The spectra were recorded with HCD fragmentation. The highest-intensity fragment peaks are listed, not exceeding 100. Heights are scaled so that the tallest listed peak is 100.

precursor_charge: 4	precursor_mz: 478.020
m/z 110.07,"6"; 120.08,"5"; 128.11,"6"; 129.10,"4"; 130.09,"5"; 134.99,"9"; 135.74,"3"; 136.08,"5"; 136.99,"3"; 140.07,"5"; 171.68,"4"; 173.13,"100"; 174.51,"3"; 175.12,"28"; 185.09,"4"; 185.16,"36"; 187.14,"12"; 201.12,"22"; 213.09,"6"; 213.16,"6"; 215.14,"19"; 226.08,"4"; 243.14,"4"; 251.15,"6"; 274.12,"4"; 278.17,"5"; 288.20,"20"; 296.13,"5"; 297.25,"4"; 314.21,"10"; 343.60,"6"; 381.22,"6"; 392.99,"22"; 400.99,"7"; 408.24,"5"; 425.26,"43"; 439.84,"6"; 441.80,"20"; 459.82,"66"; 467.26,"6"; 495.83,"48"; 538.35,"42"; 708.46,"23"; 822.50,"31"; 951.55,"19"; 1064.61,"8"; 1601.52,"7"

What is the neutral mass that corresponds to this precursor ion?
Multiplying (m/z − 1.00728) by 4 gives a neutral mass of 1908.051 Da.

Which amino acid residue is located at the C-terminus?
The residue is arginine (R).

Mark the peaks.
175.12 y_1 +R, 288.20 y_2 +L, 425.26 y_3 +H, 538.35 y_4 +I, 708.46 y_6 +GL, 822.50 y_7 +N, 951.55 y_8 +E, 1064.61 y_9 +L, 201.12 b_2 +TV, 314.21 b_3 +L, 408.24 y_3-NH3, 173.13 a_2, 185.16 int VL-CO, 187.14 int TL-CO, 213.16 int VL, 215.14 int TL, 243.14 int LE, 251.15 int IH, 110.07 imm(H)

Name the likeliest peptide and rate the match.
- TVLVTETTLENGLIHLR - 90%